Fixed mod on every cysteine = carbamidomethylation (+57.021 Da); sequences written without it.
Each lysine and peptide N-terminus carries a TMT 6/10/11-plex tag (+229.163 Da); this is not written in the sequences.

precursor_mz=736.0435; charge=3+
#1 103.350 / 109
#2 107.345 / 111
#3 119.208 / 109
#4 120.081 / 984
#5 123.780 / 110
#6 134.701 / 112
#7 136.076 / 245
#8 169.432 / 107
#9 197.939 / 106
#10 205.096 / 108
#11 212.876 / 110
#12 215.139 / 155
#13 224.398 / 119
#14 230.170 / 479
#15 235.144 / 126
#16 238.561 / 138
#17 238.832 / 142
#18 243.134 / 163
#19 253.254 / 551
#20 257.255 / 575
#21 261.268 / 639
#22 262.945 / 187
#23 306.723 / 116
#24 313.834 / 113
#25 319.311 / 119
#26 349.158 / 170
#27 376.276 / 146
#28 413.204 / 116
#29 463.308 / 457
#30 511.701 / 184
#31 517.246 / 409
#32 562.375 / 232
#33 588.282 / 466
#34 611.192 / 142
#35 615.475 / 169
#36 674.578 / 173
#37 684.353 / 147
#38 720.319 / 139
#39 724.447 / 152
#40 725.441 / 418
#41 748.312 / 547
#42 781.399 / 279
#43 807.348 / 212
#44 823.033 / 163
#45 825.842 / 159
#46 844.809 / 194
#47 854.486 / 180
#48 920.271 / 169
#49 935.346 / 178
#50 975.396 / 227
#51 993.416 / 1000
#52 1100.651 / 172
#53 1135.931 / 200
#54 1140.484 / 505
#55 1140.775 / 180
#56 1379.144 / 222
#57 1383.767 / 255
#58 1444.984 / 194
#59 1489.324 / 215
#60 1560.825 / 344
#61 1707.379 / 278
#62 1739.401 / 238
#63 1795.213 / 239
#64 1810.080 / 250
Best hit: GDDACSTGFVIEYVSK (confidence 99%)
Error: +2.6 ppm
Matched intensity: 40%
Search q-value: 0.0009
Protein match: Putative C1q domain containing protein MgC1q44 (MgC1q44, F0V481)
Taxon: Mytilus galloprovincialis
Precursor neutral mass: 2205.109 Da
Order taken from the database: G1-D3, S6-G8, V10-I11
Interpreted peaks: 120.081 (immonium F); 136.076 (immonium Y); 230.170 (cleaved tag); 376.276 (y1); 463.308 (y2); 517.246 (b3); 562.375 (y3); 588.282 (b4); 720.319 (a5); 725.441 (y4); 748.312 (b5); 854.486 (y5); 975.396 (b8-H2O); 993.416 (b8); 1140.484 (b9)

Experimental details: This sample is of Mytilus galloprovincialis origin. The peptides come from proteins digested with trypsin. Recorded on LTQ Orbitrap Elite.